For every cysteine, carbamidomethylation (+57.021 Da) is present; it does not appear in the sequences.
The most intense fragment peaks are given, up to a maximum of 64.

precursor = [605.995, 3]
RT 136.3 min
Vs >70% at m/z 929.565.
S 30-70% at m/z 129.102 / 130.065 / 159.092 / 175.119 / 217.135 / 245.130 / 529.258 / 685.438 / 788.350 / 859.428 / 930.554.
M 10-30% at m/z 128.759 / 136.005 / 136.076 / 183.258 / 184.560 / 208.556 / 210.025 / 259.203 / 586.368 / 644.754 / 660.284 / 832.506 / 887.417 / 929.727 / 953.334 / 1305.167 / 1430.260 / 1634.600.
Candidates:
* RGWEMQVPFVNALLR, probability 0.99
Elemental formula: C83H130N24O20S
Monoisotopic mass: 1814.9614 Da
Share of listed intensity explained: 59%
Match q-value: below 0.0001
Protein: Pentacotripeptide-repeat region of PRORP domain-containing protein (LtaPh_2017200, A0A640KET7)
Protein positions: 473-487
Protein's organism: Leishmania tarentolae
Residues whose order the peaks leave open: R1-E4, N11-L14
Peak assignments: 159.092 = W immonium | 175.119 = y1 | 217.135 = internal-PF-CO | 245.130 = internal-PF | 529.258 = b4 | 586.368 = y5 | 660.284 = b5 | 685.438 = y6 | 788.350 = b6 | 832.506 = y7 | 859.428 = a7 | 887.417 = b7 | 929.565 = y8

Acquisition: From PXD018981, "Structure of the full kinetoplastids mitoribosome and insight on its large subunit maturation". The study covers Leishmania tarentolae and Trypanosoma cruzi cruzi. Protease: trypsin. These are HCD spectra acquired on Q Exactive.